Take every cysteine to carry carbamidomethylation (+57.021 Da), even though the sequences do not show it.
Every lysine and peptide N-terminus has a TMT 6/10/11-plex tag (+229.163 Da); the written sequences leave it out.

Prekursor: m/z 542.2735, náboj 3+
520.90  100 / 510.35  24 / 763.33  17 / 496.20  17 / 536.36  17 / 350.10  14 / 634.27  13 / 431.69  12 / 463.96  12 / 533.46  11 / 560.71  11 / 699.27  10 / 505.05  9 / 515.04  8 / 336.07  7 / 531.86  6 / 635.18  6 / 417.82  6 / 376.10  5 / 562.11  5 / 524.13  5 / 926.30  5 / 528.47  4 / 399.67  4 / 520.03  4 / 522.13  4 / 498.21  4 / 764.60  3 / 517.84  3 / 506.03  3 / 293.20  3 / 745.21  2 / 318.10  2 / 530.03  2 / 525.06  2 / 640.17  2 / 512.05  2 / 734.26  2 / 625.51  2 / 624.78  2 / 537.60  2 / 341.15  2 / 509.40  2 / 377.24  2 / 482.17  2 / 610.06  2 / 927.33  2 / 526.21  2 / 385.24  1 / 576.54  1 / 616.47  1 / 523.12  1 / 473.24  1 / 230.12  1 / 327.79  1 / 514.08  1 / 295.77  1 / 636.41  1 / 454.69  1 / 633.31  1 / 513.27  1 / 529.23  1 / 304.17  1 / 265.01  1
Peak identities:
- y_1, 376.10
- y_2, 505.05
- y_3, 634.27
- y_4, 763.33
- y_5, 926.30
- y_5²⁺, 463.96
- b_3, 562.11
- b_4, 699.27
- b_4²⁺, 350.10
- b_5²⁺, 431.69
- b_6²⁺, 496.20
- b_7²⁺, 560.71
- y_4-H2O, 745.21
- parent-H2O³⁺, 536.36
- y_1 isotope, 377.24
- y_2 isotope, 506.03
- y_3 isotope, 635.18
- y_5 isotope, 927.33
Sequence: M[Oxidation]GQHYEEEK
Confidence in the match: very high
Chemical formula: C64[13C]8H111N15[15N]2O23S
Precursor error: +1.1 ppm
Matched intensity: 40%
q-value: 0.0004
Precursor neutral mass: 1623.799 Da

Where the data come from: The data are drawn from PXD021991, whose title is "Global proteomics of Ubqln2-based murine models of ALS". The study's record names Homo sapiens and Mus musculus. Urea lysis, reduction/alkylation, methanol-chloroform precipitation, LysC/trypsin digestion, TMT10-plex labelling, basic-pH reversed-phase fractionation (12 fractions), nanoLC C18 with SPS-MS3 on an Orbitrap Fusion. The sample: material: hippocampus; tmt channels: Ubqln2 knockout and wild type littermates mixed; method: TMT10-plex SPS-MS3, Orbitrap Fusion; fraction: 10. Digestion enzyme: trypsin. Precursors were fragmented using CID. MS2 resolution: low (0.5 m/z tolerance).